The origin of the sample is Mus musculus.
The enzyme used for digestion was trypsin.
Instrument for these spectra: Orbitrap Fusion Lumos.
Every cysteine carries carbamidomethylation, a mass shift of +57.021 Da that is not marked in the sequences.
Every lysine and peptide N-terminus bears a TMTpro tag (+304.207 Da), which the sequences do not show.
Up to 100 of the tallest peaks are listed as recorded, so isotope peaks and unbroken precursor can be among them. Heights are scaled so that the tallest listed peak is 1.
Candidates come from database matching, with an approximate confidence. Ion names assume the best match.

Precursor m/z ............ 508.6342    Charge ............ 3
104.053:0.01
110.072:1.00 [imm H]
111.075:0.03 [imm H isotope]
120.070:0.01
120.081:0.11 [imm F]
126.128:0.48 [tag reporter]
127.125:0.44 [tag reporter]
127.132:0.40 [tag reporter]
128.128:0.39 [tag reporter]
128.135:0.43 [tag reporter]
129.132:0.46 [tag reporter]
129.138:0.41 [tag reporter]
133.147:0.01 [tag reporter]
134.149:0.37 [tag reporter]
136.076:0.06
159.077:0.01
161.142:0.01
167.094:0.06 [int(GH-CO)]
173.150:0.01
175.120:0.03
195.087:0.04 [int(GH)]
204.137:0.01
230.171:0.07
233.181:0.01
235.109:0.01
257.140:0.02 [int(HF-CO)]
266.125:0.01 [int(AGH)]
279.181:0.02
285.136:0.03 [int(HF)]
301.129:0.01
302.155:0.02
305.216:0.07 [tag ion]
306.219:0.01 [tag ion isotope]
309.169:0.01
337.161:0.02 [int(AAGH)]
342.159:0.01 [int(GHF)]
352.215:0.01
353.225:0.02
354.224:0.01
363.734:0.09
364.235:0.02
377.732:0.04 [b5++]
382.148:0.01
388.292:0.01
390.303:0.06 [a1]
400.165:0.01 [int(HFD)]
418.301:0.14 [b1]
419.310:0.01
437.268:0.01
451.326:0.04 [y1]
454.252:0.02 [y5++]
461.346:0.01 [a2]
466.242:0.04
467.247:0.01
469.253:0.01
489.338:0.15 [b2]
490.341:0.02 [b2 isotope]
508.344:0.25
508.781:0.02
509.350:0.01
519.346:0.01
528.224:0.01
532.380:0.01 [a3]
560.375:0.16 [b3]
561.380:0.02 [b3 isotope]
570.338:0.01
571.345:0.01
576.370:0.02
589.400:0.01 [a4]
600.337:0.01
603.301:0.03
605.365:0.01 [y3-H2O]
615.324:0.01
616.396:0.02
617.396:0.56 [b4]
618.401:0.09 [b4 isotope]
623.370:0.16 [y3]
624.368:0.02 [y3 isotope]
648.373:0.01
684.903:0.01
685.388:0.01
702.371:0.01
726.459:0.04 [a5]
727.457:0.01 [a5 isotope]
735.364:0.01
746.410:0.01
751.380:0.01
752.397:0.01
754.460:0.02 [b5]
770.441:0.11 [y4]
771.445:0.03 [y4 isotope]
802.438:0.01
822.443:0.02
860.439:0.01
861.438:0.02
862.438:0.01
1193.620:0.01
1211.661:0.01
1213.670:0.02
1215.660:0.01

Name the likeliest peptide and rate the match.
1. LAAGHFDGK - almost certain
Likely interfering peptide: ITGMDVHYQR/3 at m/z 508.61, with y1 175.120, y3 466.242, b2 519.346, b3 576.370, y4 603.301, y5 702.371, b5 822.443